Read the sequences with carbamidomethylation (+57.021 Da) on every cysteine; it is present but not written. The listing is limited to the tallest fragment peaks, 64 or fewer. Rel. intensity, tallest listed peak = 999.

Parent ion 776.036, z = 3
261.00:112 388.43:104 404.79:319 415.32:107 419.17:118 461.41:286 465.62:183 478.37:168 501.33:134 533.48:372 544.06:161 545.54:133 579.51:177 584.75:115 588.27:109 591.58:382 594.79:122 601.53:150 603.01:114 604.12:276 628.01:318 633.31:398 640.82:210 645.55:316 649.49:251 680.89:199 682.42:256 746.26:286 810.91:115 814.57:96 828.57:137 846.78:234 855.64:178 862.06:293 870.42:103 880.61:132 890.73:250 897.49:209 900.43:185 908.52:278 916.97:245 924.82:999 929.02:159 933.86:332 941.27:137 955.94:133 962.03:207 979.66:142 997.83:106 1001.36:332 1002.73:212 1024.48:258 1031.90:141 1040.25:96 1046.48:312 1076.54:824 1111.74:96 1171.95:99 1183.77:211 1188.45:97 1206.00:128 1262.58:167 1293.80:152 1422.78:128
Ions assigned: 533.48 = y4; 388.43 = y7++ +NGA; 1046.48 = y10 +EAA; 933.86 = y19++; 261.00 = b2 +ME; 461.41 = b4 +AE; 855.64 = b8; 591.58 = b12++; 640.82 = b13++ +V; 862.06 = b18++; 897.49 = b19++ +A; 962.03 = b20++ +E; 1076.54 = b22++ +QT; 828.57 = y8-H2O; 900.43 = y9-NH3
Proposed peptides:
1. MEAEPAEPLAAAVEAANGAEQTR, good, 90%
Modified residues: none | Intensity explained: 30% | Taxon: Homo sapiens | Measured neutral mass: 2325.086 Da

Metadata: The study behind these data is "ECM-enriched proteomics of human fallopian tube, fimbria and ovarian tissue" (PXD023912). The sample analysed here came from Homo sapiens. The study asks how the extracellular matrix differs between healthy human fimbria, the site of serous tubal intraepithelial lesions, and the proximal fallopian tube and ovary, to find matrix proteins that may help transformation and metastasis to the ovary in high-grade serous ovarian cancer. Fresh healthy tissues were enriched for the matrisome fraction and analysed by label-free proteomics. Recorded for this sample: material: fallopian tube (proximal); clinical group: healthy; extract: ECM-enriched fraction. The protease used was trypsin. Instrument of acquisition: Q Exactive. Fragment tolerance: 0.5 m/z.